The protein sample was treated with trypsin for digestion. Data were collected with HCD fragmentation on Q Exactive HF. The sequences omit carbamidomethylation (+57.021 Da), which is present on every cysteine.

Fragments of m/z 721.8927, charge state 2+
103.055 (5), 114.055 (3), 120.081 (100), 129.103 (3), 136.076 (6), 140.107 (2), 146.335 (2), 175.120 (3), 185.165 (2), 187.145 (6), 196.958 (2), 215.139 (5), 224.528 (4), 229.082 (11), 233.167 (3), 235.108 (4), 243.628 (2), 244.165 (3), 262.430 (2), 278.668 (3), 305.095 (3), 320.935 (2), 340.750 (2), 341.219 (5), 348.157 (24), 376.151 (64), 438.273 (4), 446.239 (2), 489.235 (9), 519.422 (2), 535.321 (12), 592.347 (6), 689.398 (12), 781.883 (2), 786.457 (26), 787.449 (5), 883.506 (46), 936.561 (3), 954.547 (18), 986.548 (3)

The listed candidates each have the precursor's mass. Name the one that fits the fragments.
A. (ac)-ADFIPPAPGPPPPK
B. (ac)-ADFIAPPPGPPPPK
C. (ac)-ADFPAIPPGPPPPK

B, (ac)-ADFIAPPPGPPPPK.

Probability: 0.99
Assigned peaks:
120.081: immonium F
376.151: b3
883.506: y9
786.457: y8
348.157: a3
954.547: y10
535.321: y5
689.398: y7
229.082: b2
489.235: b4
592.347: y6
341.219: y3
438.273: y4
114.055: b1
129.103: y1-H2O
244.165: y2
446.239: PPPGP internal